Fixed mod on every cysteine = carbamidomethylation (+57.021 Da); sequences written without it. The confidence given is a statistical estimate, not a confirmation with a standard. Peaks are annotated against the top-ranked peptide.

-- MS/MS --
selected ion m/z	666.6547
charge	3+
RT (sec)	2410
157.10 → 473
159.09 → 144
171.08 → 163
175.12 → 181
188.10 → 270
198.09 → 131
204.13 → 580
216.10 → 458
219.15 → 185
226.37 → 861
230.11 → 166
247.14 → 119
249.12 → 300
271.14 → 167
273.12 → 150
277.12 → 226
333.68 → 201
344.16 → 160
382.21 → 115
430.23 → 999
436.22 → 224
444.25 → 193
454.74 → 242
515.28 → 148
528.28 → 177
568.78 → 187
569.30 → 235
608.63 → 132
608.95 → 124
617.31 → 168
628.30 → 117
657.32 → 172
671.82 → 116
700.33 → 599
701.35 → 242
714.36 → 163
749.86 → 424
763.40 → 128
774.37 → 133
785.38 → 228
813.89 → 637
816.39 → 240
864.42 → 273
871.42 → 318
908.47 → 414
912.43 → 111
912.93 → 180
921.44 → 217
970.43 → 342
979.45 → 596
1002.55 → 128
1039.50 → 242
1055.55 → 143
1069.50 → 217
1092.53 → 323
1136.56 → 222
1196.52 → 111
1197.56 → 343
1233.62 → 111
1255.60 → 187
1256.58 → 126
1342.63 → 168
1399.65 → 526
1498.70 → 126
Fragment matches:
ion	m/z
y2	204.13
y4	430.23
y7	816.39
y8	979.45
y9	1092.53
y10	1255.60
y10^2	628.30
y11	1342.63
y11^2	671.82
y12	1399.65
y12^2	700.33
y13^2	749.86
y14^2	785.38
y15^2	813.89
y16^2	864.42
y17^2	921.44
b2	157.10
b3	271.14
y17-18^2	912.43
y17-17^2	912.93
int NT-28	188.10
int NT-18	198.09
int NT	216.10
int TGA	230.11
int NTG	273.12
int NTGA	344.16
Hits:
* GVNTGAVGSYIYDRDPEGK (firm)
Molecular formula: C86H132N24O31
Monoisotopic mass: 1996.9490 Da
Error: -3.4 ppm
Matched intensity: 51%
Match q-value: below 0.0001
Taxon: Homo sapiens
Precursor neutral mass: 1996.942 Da
Order taken from the database: G1-V2, D13-D15, P16-E17, G18-K19
Probable second peptide in the scan: VFQPPPPPPPAPSGDAPAEK/3 at m/z 666.01, with b2 247.14, y4 444.25, y5 515.28, y8 774.37, y9 871.42, y11 1039.50, y12 1136.56, y13 1233.62

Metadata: In terms of species, the sample is from Homo sapiens. Experimental condition: strain: MCF7; material: cells; extract: pan-14-3-3 immunoprecipitation. enzyme=trypsin. Which instrument and fragmentation? Orbitrap Exploris 480 and HCD.